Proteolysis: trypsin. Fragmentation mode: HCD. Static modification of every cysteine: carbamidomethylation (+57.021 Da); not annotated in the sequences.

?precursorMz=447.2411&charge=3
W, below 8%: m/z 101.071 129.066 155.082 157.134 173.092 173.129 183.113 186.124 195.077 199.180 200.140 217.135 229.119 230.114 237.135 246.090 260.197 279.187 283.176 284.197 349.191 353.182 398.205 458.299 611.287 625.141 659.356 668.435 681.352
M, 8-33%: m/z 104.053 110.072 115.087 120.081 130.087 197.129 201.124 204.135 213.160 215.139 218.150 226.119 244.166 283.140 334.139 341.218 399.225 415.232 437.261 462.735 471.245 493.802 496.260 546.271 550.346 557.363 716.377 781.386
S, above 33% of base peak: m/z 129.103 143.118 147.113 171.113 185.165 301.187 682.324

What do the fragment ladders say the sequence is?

Precursor m/z 447.2411 at 3+ works out to 1338.701 Da neutral mass.

y fragments, read from the C-terminus, starting with one water and one proton (19.018):
y1 147.113: +128.095 = K
y2 204.135: +57.022 = G
y3 301.187: +97.052 = P
y4 415.232: +114.045 = N
y5 546.271: +131.039 = M
y6 659.356: +113.085 = L/I
y7 716.377: +57.021 = G
Beyond the last y ion, up to the whole peptide (MH+): 623.33 = residues not identified by this step

Beginning at a proton (1.007), read the b ions from the N-terminus:
b2 171.113: +170.106 = maybe A + V, or G + L/I; order not shown
b3 284.197: +113.084 = L/I
b4 399.225: +115.028 = D
b? 681.352: +282.127 = residues not identified by this step

Given the precursor mass, the b ion at 399.225 and the y ion at 716.377 break bonds that are 225.11 apart: maybe P + Q; order not shown

What the steps support is <170.106>LD<225.11>GLMNPGK; they leave the rest open. L stands for leucine or isoleucine, which have the same mass.

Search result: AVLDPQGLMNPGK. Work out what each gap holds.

170.106 = AV (calculated 170.106)
225.11 = PQ (calculated 225.111)
Peptide mass: 1338.697 Da (calculated).

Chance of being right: 0.99
Ions assigned:
- imm. Q, 101.071
- imm. M, 104.053
- y1-H2O, 129.103
- y1-NH3, 130.087
- a2, 143.118
- y1, 147.113
- int PG, 155.082
- b2, 171.113
- int VL-CO, 185.165
- y2-H2O, 186.124
- int LD-CO, 201.124
- y2, 204.135
- int VL, 213.160
- int PQ, 226.119
- int LD, 229.119
- int MN, 246.090
- int PQG, 283.140
- y3-H2O, 283.176
- b3, 284.197
- y3, 301.187
- y4-NH3, 398.205
- b4, 399.225
- y4, 415.232
- y9-NH3++, 462.735
- y9++, 471.245
- y5, 546.271
- y6, 659.356
- b7, 681.352
- y7, 716.377